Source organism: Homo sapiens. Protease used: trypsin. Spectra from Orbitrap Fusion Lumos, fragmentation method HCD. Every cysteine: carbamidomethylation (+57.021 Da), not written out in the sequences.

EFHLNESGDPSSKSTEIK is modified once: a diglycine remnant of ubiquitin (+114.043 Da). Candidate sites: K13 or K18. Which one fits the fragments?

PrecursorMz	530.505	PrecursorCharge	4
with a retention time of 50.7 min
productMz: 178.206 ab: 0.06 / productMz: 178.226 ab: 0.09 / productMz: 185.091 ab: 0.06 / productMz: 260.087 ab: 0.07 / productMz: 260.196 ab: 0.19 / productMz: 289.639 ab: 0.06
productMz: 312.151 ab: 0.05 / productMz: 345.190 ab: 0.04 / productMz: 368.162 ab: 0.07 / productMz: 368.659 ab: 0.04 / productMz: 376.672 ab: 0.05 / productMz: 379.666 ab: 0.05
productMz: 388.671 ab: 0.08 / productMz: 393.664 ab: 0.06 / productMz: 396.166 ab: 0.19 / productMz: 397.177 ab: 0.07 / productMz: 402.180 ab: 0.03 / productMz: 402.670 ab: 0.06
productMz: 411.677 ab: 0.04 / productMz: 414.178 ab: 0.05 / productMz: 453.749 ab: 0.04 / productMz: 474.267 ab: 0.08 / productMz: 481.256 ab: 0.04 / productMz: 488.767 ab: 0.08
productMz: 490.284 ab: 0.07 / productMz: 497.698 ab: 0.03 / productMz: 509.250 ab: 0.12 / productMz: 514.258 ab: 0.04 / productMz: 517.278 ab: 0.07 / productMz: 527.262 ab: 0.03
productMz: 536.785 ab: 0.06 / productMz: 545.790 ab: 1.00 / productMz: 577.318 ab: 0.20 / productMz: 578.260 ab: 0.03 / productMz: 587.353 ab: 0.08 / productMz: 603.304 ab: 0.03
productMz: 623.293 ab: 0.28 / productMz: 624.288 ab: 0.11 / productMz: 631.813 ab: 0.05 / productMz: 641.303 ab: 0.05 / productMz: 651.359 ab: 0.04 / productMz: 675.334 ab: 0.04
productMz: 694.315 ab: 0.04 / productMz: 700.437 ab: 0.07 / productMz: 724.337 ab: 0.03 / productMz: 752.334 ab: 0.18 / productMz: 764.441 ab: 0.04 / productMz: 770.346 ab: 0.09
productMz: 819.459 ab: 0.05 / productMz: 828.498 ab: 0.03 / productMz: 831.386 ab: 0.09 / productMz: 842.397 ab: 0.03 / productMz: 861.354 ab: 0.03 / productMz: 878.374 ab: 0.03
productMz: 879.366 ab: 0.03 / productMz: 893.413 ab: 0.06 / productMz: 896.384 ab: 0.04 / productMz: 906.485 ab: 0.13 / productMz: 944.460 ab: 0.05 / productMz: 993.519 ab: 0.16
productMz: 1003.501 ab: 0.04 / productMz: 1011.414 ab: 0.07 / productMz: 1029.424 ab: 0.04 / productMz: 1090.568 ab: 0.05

Fits K13, not K18: y2 at 260.196, y4 at 490.284 and y5 at 577.318. Localized to K13: EFHLNESGDPSSK(gg)STEIK.

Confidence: almost certain
Peak labels: 185.09 is int PS; 260.09 is int SGD; 260.20 is y2; 312.15 is b5-H2O++; 376.67 is b6-H2O++; 396.17 is b3-H2O; 414.18 is b3; 453.75 is y7++; 490.28 is y4; 509.25 is b4-H2O; 514.26 is int PSSK(gg); 527.26 is b4; 536.79 is y9-H2O++; 545.79 is y9++; 577.32 is y5; 603.30 is y10++; 623.29 is b5-H2O; 631.81 is y11++; 641.30 is b5; 675.33 is y12++; 752.33 is b6-H2O; 770.35 is b6; 819.46 is y6; 896.38 is b8-H2O; 906.49 is y7; 993.52 is y8; 1011.41 is b9-H2O; 1029.42 is b9; 1090.57 is y9